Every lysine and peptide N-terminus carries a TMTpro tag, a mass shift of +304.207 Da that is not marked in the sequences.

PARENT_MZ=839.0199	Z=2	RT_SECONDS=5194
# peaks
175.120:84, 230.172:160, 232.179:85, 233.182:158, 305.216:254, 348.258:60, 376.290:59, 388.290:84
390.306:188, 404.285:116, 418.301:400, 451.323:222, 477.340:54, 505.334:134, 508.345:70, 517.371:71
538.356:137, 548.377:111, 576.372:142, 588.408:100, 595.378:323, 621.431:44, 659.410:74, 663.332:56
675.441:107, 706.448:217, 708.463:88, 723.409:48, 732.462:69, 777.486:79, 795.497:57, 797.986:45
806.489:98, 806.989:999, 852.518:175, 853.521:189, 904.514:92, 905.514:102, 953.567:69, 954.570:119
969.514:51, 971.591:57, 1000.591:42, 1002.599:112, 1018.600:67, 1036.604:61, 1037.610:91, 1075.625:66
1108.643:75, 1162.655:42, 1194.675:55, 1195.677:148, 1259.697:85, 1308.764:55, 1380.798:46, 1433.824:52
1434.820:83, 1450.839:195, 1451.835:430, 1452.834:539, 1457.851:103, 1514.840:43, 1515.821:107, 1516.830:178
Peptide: VIASPQAPASK (confident, 99%)
Modified residues: only the fixed ones
Formula: C63[13C]14H131N15[15N]4O21
Error: +8.0 ppm
Share of listed intensity explained: 19%
Backbone bonds with an ion: 8 of 10
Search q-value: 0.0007
From protein: Coiled-coil domain-containing protein 86 (Ccdc86, Q9JJ89)
Protein positions: 280-290
Precursor neutral mass: 1676.025 Da
Order not shown by the fragments: P5-Q6, P8-A9
What each peak is:
- 451.323: y(1)
- 538.356: y(2)
- 706.448: y(4)
- 777.486: y(5)
- 1002.599: y(7)
- 404.285: b(1)
- 517.371: b(2)
- 588.408: b(3)
- 675.441: b(4)
- 971.591: b(7)
- 954.570: b(7)-NH3
- 376.290: a(1)
- 305.216: cleaved tag

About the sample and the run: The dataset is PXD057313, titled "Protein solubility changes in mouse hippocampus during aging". Origin (species): Mus musculus. Recorded for this sample: run type: fraction series; material: hippocampus; fraction: 8. Digested with trypsin. Instrument used: Orbitrap Exploris 480. Fragmentation used: HCD.